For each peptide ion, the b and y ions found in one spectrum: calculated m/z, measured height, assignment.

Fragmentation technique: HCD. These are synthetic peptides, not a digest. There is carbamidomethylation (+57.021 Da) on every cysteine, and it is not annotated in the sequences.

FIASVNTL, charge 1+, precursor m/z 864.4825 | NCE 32
261.160 100 b2
332.197 52 b3
347.193 13 y3
419.229 39 b4
446.261 3 y4
518.297 6 b5
533.293 2 y5
604.330 4 y6
632.340 6 b6
733.388 5 b7

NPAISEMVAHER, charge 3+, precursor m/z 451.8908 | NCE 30
175.119 14 y1
212.103 20 b2
221.114 12 y3 2+
256.632 17 y4 2+
283.140 13 b3
304.162 13 y2
306.167 9 y5 2+
371.687 20 y6 2+
396.224 3 b4
436.208 15 y7 2+
441.220 43 y3
479.724 100 y8 2+
512.258 93 y4
536.266 24 y9 2+
571.785 18 y10 2+
611.326 44 y5
612.299 4 b6
620.311 4 y11 2+
742.366 28 y6
871.409 12 y7
958.441 36 y8
1142.562 1 y10

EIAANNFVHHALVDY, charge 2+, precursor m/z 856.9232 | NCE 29
182.081 23 y1
243.134 85 b2
297.108 51 y2
314.171 62 b3
385.208 17 b4
396.177 18 y3
499.251 7 b5
509.261 7 y4
567.278 21 b10 2+
580.298 11 y5
602.797 100 b11 2+
613.294 8 b6
659.339 94 b12 2+
664.823 5 y11 2+
700.341 34 y12 2+
708.873 58 b13 2+
717.357 34 y6
735.860 37 y13 2+
760.362 6 b7
766.386 65 b14 2+
792.402 10 y14 2+
854.416 48 y7
859.431 3 b8
953.484 24 y8
996.490 10 b9
1100.552 22 y9
1133.549 10 b10
1204.586 17 b11
1214.595 23 y10
1317.670 15 b12
1328.638 32 y11
1399.675 26 y12
1470.712 35 y13

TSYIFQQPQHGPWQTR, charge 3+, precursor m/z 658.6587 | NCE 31
175.119 5 y1
189.087 20 b2
276.167 3 y2
352.150 18 b3
441.222 6 y7 2+
465.234 4 b4
553.778 27 y9 2+
590.305 1 y4
617.807 4 y10 2+
681.837 10 y11 2+
687.357 10 y5
744.379 28 y6
755.371 100 y12 2+
811.913 43 y13 2+
881.438 16 y7
893.445 31 y14 2+
936.961 9 y15 2+
1009.496 2 y8
1106.549 51 y9
1234.608 7 y10

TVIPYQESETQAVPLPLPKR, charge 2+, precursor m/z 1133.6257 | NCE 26
175.119 3 y1
201.123 7 b2
400.267 3 y3
610.404 7 y5
820.540 26 y7
919.609 4 y8
977.026 100 y17 2+
990.646 3 y9
1033.568 18 y18 2+
1118.704 2 y10
1219.752 3 y11
1347.643 3 b12
1435.827 4 y13
1446.711 4 b13

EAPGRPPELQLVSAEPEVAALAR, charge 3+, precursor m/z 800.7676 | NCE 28
175.119 2 y1
201.087 6 b2
246.156 3 y2
359.240 1 y3
413.743 24 y8 2+
430.277 4 y4
474.251 2 b9 2+
501.314 7 y5
511.262 6 b5
538.280 16 b10 2+
594.822 31 b11 2+
600.383 7 y6
644.356 15 b12 2+
687.872 12 b13 2+
723.391 3 b14 2+
729.425 4 y7
787.912 5 b15 2+
826.478 100 y8
834.410 2 b8
945.520 2 y18 2+
947.495 4 b9
955.521 25 y9
1026.558 19 y10
1075.553 11 b10
1100.608 9 y21 2+
1113.590 51 y11
1188.637 9 b11
1212.658 14 y12
1287.706 6 b12
1325.742 4 y13
1374.738 2 b13
1445.775 2 b14
1574.817 5 b15

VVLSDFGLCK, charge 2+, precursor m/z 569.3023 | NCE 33
147.113 2 y1
199.144 66 b2
307.143 31 y2
312.228 4 b3
420.228 7 y3
470.234 2 y8 2+
477.249 15 y4
624.317 30 y5
739.344 19 y6
826.376 54 y7
939.460 100 y8
1038.529 9 y9

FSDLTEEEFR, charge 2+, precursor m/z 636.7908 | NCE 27
175.119 4 y1
235.108 25 b2
322.187 12 y2
350.135 56 b3
405.685 2 y6 2+
451.230 8 y3
462.227 2 y7 2+
463.219 7 b4
563.257 1 y9 2+
564.266 4 b5
580.273 20 y4
693.309 1 b6
709.315 43 y5
810.363 100 y6
923.447 27 y7
1038.474 64 y8
1125.506 32 y9

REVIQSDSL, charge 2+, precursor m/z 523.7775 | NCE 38
132.102 37 y1
219.134 47 y2
249.655 2 b4 2+
286.151 10 b2
313.685 2 b5 2+
385.219 45 b3
498.303 86 b4
626.362 53 b5
713.394 15 b6
828.421 100 b7
915.453 15 b8

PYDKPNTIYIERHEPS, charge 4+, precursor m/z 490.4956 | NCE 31
106.050 13 y1
203.103 100 y2
261.123 8 b2
313.156 10 y5 2+
332.145 1 y3
358.174 1 b6 2+
376.150 7 b3
377.678 2 y6 2+
408.698 5 b7 2+
434.220 3 y7 2+
465.240 8 b8 2+
469.204 1 y4
485.912 3 y12 3+
497.593 4 b12 3+
504.245 5 b4
515.751 9 y8 2+
528.611 11 y13 3+
543.279 14 b13 3+
546.772 2 b9 2+
566.953 9 y14 3+
572.293 6 y9 2+
586.293 31 b14 3+
621.307 30 y15 3+
622.817 3 y10 2+
679.839 3 y11 2+
728.365 20 y12 2+
745.886 4 b12 2+
754.348 7 y6
792.412 3 y13 2+
814.415 5 b13 2+
816.389 6 b7
849.926 2 y14 2+
867.432 5 y7
929.473 2 b8
1030.495 7 y8
1143.579 1 y9